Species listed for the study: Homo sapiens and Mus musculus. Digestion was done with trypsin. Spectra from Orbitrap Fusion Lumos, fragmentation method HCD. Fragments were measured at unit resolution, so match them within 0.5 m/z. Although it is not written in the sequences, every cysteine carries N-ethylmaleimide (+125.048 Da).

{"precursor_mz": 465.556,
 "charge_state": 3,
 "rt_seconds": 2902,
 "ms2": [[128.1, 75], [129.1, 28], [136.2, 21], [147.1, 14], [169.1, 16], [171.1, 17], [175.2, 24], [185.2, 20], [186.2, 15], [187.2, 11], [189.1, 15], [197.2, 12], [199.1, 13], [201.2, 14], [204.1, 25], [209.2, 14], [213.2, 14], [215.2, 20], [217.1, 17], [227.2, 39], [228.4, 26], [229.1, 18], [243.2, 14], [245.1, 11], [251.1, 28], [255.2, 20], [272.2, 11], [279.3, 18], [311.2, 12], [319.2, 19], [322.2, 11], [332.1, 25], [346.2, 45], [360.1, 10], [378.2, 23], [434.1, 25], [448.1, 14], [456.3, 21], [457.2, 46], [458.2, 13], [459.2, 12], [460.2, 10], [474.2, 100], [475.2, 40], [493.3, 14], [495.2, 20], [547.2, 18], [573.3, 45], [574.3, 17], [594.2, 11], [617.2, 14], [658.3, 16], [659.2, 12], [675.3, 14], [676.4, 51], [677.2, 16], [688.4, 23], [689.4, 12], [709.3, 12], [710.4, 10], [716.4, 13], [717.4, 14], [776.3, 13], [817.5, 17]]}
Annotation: 175.2 = y1; 346.2 = y3; 474.2 = y4; 573.3 = y5; 217.1 = b2; 332.1 = b3; 495.2 = b4; 594.2 = b5; 709.3 = b6; 272.2 = y2-17; 457.2 = y4-17; 189.1 = a2; 136.2 = immonium Y; 458.2 = y4-17 M+1; 475.2 = y4 M+1; 574.3 = y5 M+1
Shortlist:
  SEDYVDIVQGNR - secure
Molecular formula: C58H91N17O23
Calculated mass: 1393.6474 Da
Intensity explained: 34%
Bond coverage: 9 of 11
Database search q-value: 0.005
Measured neutral mass: 1393.646 Da
Residues the ladder does not order: S1-E2, G10-N11